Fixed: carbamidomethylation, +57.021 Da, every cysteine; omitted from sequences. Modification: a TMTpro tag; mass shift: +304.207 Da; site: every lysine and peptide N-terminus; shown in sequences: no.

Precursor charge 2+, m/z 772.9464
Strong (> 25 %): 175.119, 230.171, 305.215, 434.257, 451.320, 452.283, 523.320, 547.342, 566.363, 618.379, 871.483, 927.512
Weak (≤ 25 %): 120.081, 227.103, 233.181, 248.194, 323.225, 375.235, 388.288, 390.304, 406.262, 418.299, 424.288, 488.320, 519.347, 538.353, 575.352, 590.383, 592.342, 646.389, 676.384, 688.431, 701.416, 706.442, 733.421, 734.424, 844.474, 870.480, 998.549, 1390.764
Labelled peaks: internal PE (227.103), intact tag (305.215), a1 (406.262), b1 (434.257), y1 (451.320), a2 (519.347), y2 (538.353), b2 (547.342), a3 (590.383), b3 (618.379), y3 (701.416), b5 (844.474), y5 (927.512), y6 (998.549)
Proposed sequence: ELAPEYSK
Conf.: high, 99%
Other possibilities: none close
Formula: C58[13C]14H115N11[15N]4O21; Monoisotopic mass: 1543.8743 Da; Protein match: Protein disulfide-isomerase A2 (Pdia2, D3Z6P0); Residues: 79-86

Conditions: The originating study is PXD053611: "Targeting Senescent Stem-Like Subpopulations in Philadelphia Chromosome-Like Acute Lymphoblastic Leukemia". The sample was sourced from Mus musculus. Sample details: run type: fraction series; material: leukemia cells from xenograft; health: CRLF2-rearranged Ph-like B-cell acute lymphoblastic leukemia; treatment: ruxolitinib in vivo; extract: TiO2 phosphopeptide enrichment; mixed channels: ruxolitinib 0, 3, 7, 28, 56 days in two xenograft models; fraction: 13. Proteins were subjected to digestion with trypsin. Instrument: Q Exactive HF, HCD.